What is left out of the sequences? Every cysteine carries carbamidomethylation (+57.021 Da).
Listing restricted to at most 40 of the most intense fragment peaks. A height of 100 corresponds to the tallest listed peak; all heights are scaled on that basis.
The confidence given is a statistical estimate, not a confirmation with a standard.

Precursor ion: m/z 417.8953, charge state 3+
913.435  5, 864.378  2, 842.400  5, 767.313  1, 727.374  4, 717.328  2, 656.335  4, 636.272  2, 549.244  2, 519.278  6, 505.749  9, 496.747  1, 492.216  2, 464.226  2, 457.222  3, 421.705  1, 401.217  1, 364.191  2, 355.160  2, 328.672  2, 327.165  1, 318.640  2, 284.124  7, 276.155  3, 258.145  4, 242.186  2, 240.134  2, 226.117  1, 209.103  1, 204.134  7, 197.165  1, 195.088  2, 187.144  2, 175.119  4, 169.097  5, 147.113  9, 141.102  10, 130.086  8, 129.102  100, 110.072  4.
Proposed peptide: IKPADAHGSVEK
Conf.: secure
PTMs: none
Chemical formula: C54H90N16O18
Calculated mass: 1250.6619 Da
Error: +1.7 ppm
Intensity explained: 78%
Backbone bonds with an ion: 8 of 11
Species: Chlamydomonas reinhardtii
Neutral mass: 1250.664 Da
Identified fragments:
* 110.072 = immonium H
* 129.102 = y1-H2O
* 130.086 = y1-NH3
* 147.113 = y1
* 242.186 = b2
* 258.145 = y2-H2O
* 276.155 = y2
* 284.124 = int(PAD)
* 328.672 = y6++
* 355.160 = int(PADA)
* 364.191 = y7++
* 421.705 = y8++
* 457.222 = y9++
* 496.747 = y10-H2O++
* 505.749 = y10++
* 519.278 = y5
* 549.244 = int(PADAHG)
* 656.335 = y6
* 727.374 = y7
* 842.400 = y8
* 913.435 = y9

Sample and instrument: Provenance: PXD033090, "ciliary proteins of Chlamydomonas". The sample is from Chlamydomonas reinhardtii. The peptides result from digestion with trypsin. Tandem mass spectra were obtained on Q Exactive HF by means of HCD fragmentation.